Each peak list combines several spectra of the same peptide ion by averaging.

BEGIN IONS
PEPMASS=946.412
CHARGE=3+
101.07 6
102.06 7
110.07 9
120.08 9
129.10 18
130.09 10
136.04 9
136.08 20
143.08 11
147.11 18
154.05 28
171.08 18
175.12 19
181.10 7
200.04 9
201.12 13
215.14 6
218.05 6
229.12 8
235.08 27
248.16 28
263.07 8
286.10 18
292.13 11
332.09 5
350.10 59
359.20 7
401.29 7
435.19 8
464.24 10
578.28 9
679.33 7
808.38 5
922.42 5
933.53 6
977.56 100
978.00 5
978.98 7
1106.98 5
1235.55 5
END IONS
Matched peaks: {"350.10": "b3", "248.16": "y2", "235.08": "b2", "171.08": "b2-CH4SO", "147.11": "y1", "129.10": "y1-H2O", "286.10": "b3-CH4SO", "130.09": "y1-NH3", "464.24": "y4", "578.28": "y5", "110.07": "imm. H", "102.06": "imm. E", "679.33": "y6", "359.20": "y3-H2O", "101.07": "imm. Q", "922.42": "y8", "808.38": "y7", "332.09": "b3-H2O"}
First choice: SM(ox)DLEQEC(cam)EHLREELNETNSETK
Assignment confidence: high
Close rivals: none
PTMs: oxidation on M2 and carbamidomethylation on C8
Formula: C112H181N33O49S2
Monoisotopic mass: 2836.2127 Da
Bonds covered: 9 of 22

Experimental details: The sample originates from Escherichia coli. Which fragmentation method? HCD.